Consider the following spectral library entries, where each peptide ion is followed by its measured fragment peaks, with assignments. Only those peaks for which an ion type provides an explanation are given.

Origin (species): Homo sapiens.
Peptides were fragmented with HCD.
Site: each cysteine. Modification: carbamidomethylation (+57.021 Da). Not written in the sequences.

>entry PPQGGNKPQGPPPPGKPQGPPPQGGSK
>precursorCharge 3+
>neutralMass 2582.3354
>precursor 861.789
#m/z,RA,assignment
127.087,6,int GP-28
129.102,13,y1-18
155.081,13,int GP
195.113,11,b2
226.119,23,int PQ
323.172,13,b3
348.187,17,y4
380.194,10,b4
380.230,14,int PPGK
477.283,12,int PPPGK
521.260,19,b11-17(2+)
525.273,18,y11(2+)
529.772,19,b11(2+)
551.258,10,b6
569.786,14,b12-17(2+)
573.301,15,y6
578.299,30,b12(2+)
626.827,10,b13(2+)
670.354,14,y7
679.350,31,b7
714.882,22,y15(2+)
763.409,35,y16(2+)
767.403,32,y8
767.910,48,b16(2+)
768.410,62,b16(2+)+i
776.405,10,b8
811.938,37,y17(2+)
812.437,42,y17(2+)+i
824.426,43,y9
829.435,59,y26(3+)
840.447,17,y18(2+)
856.115,19,precursor-17(3+)
856.451,44,precursor-17(3+)+i
904.463,19,b9
908.978,11,b19(2+)
909.481,18,b19(2+)+i
953.008,22,y20(2+)
961.486,39,b10
1049.537,100,y11
1058.536,20,b11
1131.088,16,y24(2+)
1155.591,10,b12
1186.615,6,y25-17(2+)
1234.653,14,y13
1331.706,38,y14
1428.760,46,y15
1525.807,30,y16
1534.819,11,b16
//
ID confidence: firm

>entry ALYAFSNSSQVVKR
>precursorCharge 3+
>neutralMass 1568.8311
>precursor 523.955
#m/z,RA,assignment
120.082,50,immonium F
136.077,100,immonium Y
157.135,87,a2
175.120,21,y1
185.130,35,b2
191.119,19,int AF-28
202.084,7,int SN
207.114,43,int YA-28
219.114,8,int AF
235.109,38,int YA
249.161,6,int LY-28
277.155,4,int LY
303.216,14,y2
306.146,3,int AFS
331.141,2,int FSN-18
348.194,15,b3
349.153,2,int FSN
358.728,3,y6(2+)
382.179,6,int YAF
402.241,3,y7(2+)
402.285,16,y3
419.231,2,b4
459.265,13,y8(2+)
493.776,5,y9-18(2+)
494.271,7,y9-17(2+)
501.354,13,y4
502.781,47,y9(2+)
567.308,7,y10-18(2+)
567.807,11,y10-17(2+)
576.316,73,y10(2+)
602.830,7,y11-18(2+)
603.326,10,y11-17(2+)
611.834,46,y11(2+)
629.414,15,y5
684.356,4,y12-18(2+)
684.855,7,y12-17(2+)
693.366,35,y12(2+)
716.445,29,y6
803.479,31,y7
900.495,7,y8-17
917.521,29,y8
987.530,10,y9-17
1004.554,48,y9
1134.598,2,y10-17
1151.628,17,y10
1222.656,4,y11
//
ID confidence: firm

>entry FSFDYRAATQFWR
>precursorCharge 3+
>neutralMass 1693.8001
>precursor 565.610
#m/z,RA,assignment
120.082,100,immonium F
136.077,23,immonium Y
159.093,4,immonium W
175.120,7,y1
207.114,27,a2
217.099,2,b2-18
235.110,13,b2
263.104,8,int FD
508.275,4,y3
599.815,80,y9(2+)
657.329,14,y10(2+)
730.862,46,y11(2+)
737.380,4,y5
765.372,4,y12-18(2+)
774.379,61,y12(2+)
//
ID confidence: firm

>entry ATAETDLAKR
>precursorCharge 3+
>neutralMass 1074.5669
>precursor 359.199
#m/z,RA,assignment
145.098,68,a2
155.083,32,b2-18
173.094,85,b2
175.120,29,y1
183.078,6,int AE-18
189.089,4,int TD-28
200.141,3,int AK
201.089,36,int AE
213.089,5,int ET-18
217.084,5,int TD
226.121,5,b3-18
231.100,4,int ET
244.173,15,y4(2+)
284.126,3,int TAE-18
286.189,3,y2-17
301.687,10,y5(2+)
302.138,7,int TAE
303.216,18,y2
343.205,8,y6-18(2+)
352.211,47,y6(2+)
353.193,3,precursor-18(3+)
357.227,3,y3-17
374.254,61,y3
407.728,57,y7-18(2+)
416.733,30,y7(2+)
417.165,3,int AETD
443.246,15,y8-18(2+)
452.252,56,y8(2+)
487.339,48,y4
493.769,4,y9-18(2+)
502.776,11,y9(2+)
602.367,46,y5
685.404,4,y6-18
686.395,4,y6-17
703.415,100,y6
814.448,10,y7-18
832.459,30,y7
903.495,3,y8
//
ID confidence: firm